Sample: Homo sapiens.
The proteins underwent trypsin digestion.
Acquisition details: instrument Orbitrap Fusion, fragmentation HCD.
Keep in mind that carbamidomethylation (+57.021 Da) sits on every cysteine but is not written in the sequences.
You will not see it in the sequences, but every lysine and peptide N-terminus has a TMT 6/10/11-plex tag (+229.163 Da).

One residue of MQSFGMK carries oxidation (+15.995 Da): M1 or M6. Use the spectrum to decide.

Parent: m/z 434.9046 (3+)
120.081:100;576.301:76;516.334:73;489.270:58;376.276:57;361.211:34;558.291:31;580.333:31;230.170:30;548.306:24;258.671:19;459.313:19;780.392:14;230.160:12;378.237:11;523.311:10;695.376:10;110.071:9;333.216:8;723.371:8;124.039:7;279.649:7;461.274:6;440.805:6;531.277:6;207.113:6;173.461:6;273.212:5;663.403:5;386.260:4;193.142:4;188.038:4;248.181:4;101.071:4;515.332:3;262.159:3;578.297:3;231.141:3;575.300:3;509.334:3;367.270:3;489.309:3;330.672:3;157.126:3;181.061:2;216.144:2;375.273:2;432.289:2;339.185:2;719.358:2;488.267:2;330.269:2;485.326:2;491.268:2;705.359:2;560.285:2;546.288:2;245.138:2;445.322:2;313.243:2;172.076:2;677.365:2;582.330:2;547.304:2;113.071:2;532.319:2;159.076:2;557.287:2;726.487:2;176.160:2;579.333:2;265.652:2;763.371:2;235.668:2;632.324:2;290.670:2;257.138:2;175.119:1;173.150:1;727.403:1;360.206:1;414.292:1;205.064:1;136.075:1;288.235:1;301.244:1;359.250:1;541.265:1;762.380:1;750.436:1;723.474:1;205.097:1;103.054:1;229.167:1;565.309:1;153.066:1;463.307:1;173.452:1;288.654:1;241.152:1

Site assignment: M6 (MQSFGM(ox)K). b1 at 361.211, b2 at 489.270 and b3 at 576.301: consistent with M6, not with M1.

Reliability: very high
Peak annotations: 120.081 (immonium F), 576.301 (b3), 516.334 (y3-64), 489.270 (b2), 376.276 (y1), 361.211 (b1), 558.291 (b3-18), 580.333 (y3), 230.170 (whole tag), 548.306 (a3), 258.671 (y3-64^2+), 459.313 (y2-64), 780.392 (b5), 230.160 (y2-64^2+), 523.311 (y2), 695.376 (a4), 333.216 (a1), 723.371 (b4), 461.274 (a2), 663.403 (y4-64), 101.071 (immonium Q), 262.159 (y2^2+), 705.359 (b4-18), 763.371 (b5-17), 290.670 (y3^2+), 727.403 (y4), 205.064 (internal GM(ox)), 359.250 (y1-17), 762.380 (b5-18), 750.436 (y5-64), 205.097 (internal FG)